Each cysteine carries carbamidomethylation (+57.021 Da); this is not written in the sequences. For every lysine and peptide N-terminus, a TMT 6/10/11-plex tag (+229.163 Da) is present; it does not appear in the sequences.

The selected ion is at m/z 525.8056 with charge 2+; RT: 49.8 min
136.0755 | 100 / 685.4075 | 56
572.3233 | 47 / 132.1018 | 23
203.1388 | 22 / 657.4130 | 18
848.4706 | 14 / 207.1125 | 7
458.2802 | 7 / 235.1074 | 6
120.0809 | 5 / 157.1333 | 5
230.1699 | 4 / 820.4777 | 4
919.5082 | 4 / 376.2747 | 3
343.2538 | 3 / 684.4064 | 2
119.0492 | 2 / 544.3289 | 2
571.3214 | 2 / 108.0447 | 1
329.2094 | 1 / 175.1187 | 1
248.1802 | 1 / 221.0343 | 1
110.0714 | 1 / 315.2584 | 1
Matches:
1. LDNIYAL: 99%
Modifications: only the fixed ones
Chemical formula: C46[13C]4H80N9[15N]O14
Matched intensity: 92%
Bonds covered: 6 of 6
Source protein: Hydrogenase iron-sulfur subunit (DQK91_16365, A0A6P1ZGL7)
Residues: 88-94
Species: Oceanidesulfovibrio marinus
Order taken from the database: none
Labelled peaks:
y1	132.1018
y2	203.1388
b1	343.2538
b2	458.2802
b3	572.3233
b4	685.4075
b5	848.4706
b6	919.5082
a1	315.2584
a3	544.3289
a4	657.4130
a5	820.4777
int. YA-CO	207.1125
int. YA	235.1074
Imm-Y	136.0755
tag ion	230.1699

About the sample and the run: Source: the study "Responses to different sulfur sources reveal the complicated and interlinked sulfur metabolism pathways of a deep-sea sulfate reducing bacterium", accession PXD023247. The sample was obtained from Oceanidesulfovibrio marinus. Sample conditions: run type: fraction series; strain: CS1; material: cells. Protein cleavage by trypsin. Tandem mass spectra were obtained on Q Exactive Plus by means of HCD fragmentation.